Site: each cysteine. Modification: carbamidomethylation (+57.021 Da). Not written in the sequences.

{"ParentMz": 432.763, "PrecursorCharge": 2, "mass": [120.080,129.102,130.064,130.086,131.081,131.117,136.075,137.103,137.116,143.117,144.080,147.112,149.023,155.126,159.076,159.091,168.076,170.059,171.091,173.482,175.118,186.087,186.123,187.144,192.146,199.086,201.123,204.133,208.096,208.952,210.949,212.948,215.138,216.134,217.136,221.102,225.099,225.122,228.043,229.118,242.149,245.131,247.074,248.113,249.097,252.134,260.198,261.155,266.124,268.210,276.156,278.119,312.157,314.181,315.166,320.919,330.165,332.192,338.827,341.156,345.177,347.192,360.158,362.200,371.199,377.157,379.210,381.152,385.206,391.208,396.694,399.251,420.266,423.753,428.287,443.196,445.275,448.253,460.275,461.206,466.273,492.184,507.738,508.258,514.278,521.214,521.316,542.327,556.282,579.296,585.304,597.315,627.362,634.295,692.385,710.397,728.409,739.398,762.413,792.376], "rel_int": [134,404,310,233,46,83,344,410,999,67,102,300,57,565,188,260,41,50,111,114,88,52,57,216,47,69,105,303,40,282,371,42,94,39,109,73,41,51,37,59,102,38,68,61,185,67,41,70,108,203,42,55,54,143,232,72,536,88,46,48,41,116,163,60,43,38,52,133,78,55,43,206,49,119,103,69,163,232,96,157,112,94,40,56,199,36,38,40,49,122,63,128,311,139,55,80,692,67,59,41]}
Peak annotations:
- 155.126: y1 +K[+8.0142]
- 268.210: y2 +I
- 399.251: y3 +M
- 514.278: y4 +D
- 627.362: y5 +L
- 314.181: y5(2+)
- 728.409: y6 +T
- 466.273: b4
- 597.315: b5 +M
- 710.397: b6 +I
- 137.116: y1-18
- 692.385: b6-18
- 347.192: b6-17(2+)
- 423.753: precursor-18(2+)
- 312.157: TLD-18 internal
- 330.165: TLD internal
- 360.158: LDM internal
- 461.206: TLDM internal
Rank 1: K[+8.0142]TLDMIK[+8.0142]
ID confidence: confident, 99%
Elemental formula: C25[13C]12H69N5[15N]4O11S; Intensity explained: 35%

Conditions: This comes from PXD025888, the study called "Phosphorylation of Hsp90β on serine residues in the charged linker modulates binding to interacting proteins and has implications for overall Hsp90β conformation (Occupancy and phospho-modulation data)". The biological material was derived from Homo sapiens. The instrument used was Orbitrap Fusion.